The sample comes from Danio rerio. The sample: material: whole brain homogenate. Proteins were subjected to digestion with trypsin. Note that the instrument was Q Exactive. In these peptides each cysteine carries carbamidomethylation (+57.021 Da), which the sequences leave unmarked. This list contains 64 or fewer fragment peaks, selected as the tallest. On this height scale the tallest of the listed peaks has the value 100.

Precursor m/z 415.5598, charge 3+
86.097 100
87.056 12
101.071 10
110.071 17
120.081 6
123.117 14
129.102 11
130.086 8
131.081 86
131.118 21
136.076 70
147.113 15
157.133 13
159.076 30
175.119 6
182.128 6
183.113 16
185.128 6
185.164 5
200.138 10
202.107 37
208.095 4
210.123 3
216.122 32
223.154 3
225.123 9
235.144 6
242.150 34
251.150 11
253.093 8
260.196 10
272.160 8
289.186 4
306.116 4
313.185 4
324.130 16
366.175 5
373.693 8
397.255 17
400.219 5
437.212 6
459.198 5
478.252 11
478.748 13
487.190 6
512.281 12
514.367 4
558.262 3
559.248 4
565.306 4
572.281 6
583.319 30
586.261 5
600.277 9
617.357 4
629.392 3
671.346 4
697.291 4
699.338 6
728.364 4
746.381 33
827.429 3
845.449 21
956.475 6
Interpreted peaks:
147.113  y1 +K
260.196  y2 +L
397.255  y3 +H
512.281  y4 +D
583.319  y5 +A
746.381  y6 +Y
373.693  y6++
845.449  y7 +V
159.076  b2 +SA
272.160  b3 +L
400.219  b4 +Q
129.102  y1-H2O
130.086  y1-NH3
565.306  y5-H2O
728.364  y6-H2O
956.475  y8-NH3
478.252  y8-H2O++
478.748  y8-NH3++
131.081  a2
157.133  internal AL-CO
185.128  internal AL
223.154  internal HL-CO
242.150  internal LQ
251.150  internal HL
253.093  internal DH
313.185  internal ALQ
324.130  internal ADH
366.175  internal DHL
437.212  internal ADHL
487.190  internal YADH
86.097  L/I immonium
101.071  Q immonium
110.071  H immonium
136.076  Y immonium
Peptide candidates:
* SALQVYADHLK - 99%
Modified residues: none
Molecular formula: C56H89N15O17
Theoretical neutral mass: 1243.6561 Da
Precursor mass error: +1.2 ppm
Backbone bonds with an ion: 9 of 10
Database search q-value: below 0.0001
Protein's organism: Danio rerio
Observed mass: 1243.658 Da